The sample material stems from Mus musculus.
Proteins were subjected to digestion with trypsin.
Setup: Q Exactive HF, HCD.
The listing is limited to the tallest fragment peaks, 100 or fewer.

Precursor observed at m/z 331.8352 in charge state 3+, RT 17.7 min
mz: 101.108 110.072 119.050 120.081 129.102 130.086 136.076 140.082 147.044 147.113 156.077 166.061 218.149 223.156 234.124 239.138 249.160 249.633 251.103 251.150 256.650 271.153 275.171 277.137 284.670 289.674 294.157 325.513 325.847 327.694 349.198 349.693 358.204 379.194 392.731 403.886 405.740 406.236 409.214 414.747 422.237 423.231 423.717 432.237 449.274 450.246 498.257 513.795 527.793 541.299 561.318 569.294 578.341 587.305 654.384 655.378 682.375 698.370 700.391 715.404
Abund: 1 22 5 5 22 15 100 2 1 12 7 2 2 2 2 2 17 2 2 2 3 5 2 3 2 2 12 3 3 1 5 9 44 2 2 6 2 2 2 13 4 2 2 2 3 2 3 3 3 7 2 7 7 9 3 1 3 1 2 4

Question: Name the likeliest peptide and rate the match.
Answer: DYFHRGAK [firm, 99%]

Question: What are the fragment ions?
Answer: 101.11 is imm K; 110.07 is imm H; 120.08 is imm F; 129.10 is y1-H2O; 130.09 is y1-NH3; 136.08 is imm Y; 147.11 is y1; 218.15 is y2; 239.14 is y6+++; 251.10 is a2; 275.17 is y3; 284.67 is y5++; 349.69 is y6-NH3++; 358.20 is y6++; 498.26 is internal FHRG; 698.37 is y6-NH3; 715.40 is y6